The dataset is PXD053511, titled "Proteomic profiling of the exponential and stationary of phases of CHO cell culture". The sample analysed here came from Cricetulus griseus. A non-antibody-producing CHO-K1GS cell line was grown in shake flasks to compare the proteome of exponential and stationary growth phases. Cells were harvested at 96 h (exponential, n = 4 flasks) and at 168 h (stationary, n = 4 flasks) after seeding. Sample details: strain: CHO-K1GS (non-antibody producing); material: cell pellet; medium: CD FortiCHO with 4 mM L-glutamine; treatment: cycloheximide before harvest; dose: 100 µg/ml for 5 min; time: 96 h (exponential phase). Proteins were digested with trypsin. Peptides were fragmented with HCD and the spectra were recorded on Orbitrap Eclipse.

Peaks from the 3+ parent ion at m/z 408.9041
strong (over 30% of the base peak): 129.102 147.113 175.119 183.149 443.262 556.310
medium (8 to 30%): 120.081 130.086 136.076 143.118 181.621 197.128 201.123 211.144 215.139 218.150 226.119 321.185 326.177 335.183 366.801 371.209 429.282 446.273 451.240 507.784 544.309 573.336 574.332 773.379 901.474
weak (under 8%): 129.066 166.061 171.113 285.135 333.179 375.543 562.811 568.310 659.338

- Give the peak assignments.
  147.113 [y1 +K] | 218.150 [y2 +A] | 443.262 [y4 +PQ] | 544.309 [y5 +T] | 659.338 [y6 +D] | 773.379 [y7 +N] | 901.474 [y8 +K] | 451.240 [y8++] | 507.784 [y9++ +L] | 556.310 [y10++ +P] | 371.209 [y10+++] | 211.144 [b2 +LP] | 129.102 [y1-H2O] | 130.086 [y1-NH3] | 201.123 [y2-NH3] | 183.149 [a2] | 226.119 [int. PQ] | 568.310 [int. PLKND]

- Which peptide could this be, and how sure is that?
  LPLKNDTPQAK
ID confidence: 0.99
Alternatives: none close